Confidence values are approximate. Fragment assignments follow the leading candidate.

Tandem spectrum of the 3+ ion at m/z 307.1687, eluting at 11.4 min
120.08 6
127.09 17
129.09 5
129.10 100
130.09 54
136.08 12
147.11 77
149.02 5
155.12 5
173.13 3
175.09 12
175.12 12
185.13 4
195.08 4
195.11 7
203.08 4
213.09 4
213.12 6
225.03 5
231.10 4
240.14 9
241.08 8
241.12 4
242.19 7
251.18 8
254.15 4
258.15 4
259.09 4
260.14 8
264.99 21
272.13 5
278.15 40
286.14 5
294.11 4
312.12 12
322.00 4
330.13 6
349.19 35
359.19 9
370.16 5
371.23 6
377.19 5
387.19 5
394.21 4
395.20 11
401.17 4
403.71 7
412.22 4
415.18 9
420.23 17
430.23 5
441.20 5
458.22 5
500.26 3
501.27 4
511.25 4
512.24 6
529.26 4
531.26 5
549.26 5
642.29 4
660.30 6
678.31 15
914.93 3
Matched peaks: y1-H2O at 129.10 | y1-NH3 at 130.09 | y1 at 147.11 | int AM-CO at 175.09 | int AM at 203.08 | int EE-CO at 231.10 | int KE-H2O at 240.14 | int EE-H2O at 241.08 | b2 at 242.19 | int KE at 258.15 | int EE at 259.09 | y2-H2O at 260.14 | int EAA at 272.13 | y2 at 278.15 | int EEA-H2O at 312.12 | int EEA at 330.13 | y3 at 349.19 | b3 at 371.23 | int KEE at 387.19 | y7-NH3 2+ at 395.20 | int EEAA at 401.17 | y7 2+ at 403.71 | y4 at 420.23 | int KEEA at 458.22 | y5-H2O at 531.26 | y5 at 549.26 | y6-H2O at 660.30 | y6 at 678.31
Top hit: LKEEAAMK
Chance of being right: 99%
Close rivals: n/a
Elemental formula: C39H70N10O13S; Precursor error: -0.2 ppm; Protein's organism: Homo sapiens

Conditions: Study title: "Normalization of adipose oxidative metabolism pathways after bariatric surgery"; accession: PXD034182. The material is from Homo sapiens. Digest: trypsin. Instrument used: Q Exactive HF. Fragmentation used: HCD.